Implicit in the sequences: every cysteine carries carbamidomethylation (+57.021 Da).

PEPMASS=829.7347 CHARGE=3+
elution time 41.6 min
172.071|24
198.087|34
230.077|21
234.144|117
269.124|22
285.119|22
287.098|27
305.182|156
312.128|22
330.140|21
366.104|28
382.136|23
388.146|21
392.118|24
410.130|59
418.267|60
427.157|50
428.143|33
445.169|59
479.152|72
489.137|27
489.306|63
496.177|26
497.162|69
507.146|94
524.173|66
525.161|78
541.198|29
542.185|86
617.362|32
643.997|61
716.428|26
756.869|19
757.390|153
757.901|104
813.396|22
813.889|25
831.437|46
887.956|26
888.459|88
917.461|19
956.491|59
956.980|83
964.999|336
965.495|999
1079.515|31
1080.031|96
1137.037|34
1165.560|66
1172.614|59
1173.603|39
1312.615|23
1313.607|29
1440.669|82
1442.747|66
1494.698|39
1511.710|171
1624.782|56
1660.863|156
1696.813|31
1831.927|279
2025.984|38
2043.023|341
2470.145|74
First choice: GTGNDNPGNFANRPTEEVQAIASK, probability 99%
Precursor error: +1.5 ppm | Share of listed intensity explained: 42% | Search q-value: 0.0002 | Protein match: Conidiation-specific protein 10 (SMACR_03018, A0A8S8ZJL9) | Residues: 3-26 | Taxon: Sordaria macrospora | Order taken from the database: G1-N4, F10-A11, N12-R13, P14-E17, S23-K24
Annotation:
| m/z | ion |
|---|---|
| 172.071 | int(GN) |
| 198.087 | b3-H2O |
| 230.077 | int(ND) |
| 234.144 | y2 |
| 269.124 | int(NPG) |
| 287.098 | int(GND) |
| 305.182 | y3 |
| 312.128 | b4-H2O |
| 330.140 | b4 |
| 388.146 | int(TGND) |
| 418.267 | y4 |
| 427.157 | b5-H2O |
| 428.143 | b5-NH3 |
| 445.169 | b5 |
| 489.306 | y5 |
| 541.198 | b6-H2O |
| 542.185 | b6-NH3 |
| 617.362 | y6 |
| 716.428 | y7 |
| 887.956 | y16++ |
| 964.999 | y18++ |
| 1172.614 | y11 |
| 1442.747 | y13 |
| 1660.863 | y15 |
| 1831.927 | y17 |
| 2025.984 | y19-NH3 |
| 2043.023 | y19 |

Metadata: Species sampled: Sordaria macrospora. Proteolytic enzyme: trypsin.